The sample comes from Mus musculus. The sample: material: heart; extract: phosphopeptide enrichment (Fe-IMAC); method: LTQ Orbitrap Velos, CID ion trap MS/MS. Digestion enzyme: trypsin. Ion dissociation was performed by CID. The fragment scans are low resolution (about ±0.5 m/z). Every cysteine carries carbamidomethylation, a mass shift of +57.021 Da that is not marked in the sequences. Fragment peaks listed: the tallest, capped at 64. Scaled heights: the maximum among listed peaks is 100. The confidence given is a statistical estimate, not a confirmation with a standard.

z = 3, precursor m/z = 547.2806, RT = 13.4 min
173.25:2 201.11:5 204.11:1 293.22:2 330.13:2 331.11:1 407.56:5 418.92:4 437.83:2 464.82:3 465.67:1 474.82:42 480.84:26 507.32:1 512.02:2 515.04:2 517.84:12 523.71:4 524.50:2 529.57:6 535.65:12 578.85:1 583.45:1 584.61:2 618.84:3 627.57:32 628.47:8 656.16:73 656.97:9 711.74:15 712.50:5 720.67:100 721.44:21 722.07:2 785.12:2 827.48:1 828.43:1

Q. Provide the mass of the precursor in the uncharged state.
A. Taking the proton mass 1.00728 off the m/z and then multiplying by 3 gives 1638.820 Da.

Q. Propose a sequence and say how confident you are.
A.
  AEEGPVEDTKPKPSR	almost certain

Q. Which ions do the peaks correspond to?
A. {"407.56": "y7^2+", "529.57": "y9^2+ +ED", "627.57": "y11^2+ +PV", "418.92": "y11^3+", "656.16": "y12^2+ +G", "437.83": "y12^3+", "720.67": "y13^2+ +E", "480.84": "y13^3+", "785.12": "y14^2+ +E", "523.71": "y14^3+", "201.11": "b2 +AE", "330.13": "b3 +E", "827.48": "b8", "474.82": "y13-H2O^3+", "517.84": "y14-H2O^3+", "173.25": "a2", "711.74": "y13-H2O^2+ or y13-NH3^2+"}

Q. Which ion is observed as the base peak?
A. The ion at m/z 720.67 is y13^2+, corresponding to the last 13 residues (EGPVEDTKPKPSR), charge 2+.

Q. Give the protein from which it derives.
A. Troponin T, cardiac muscle (Tnnt2, P50752), residues 67 to 81.

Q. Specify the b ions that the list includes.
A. b2, b3 and b8.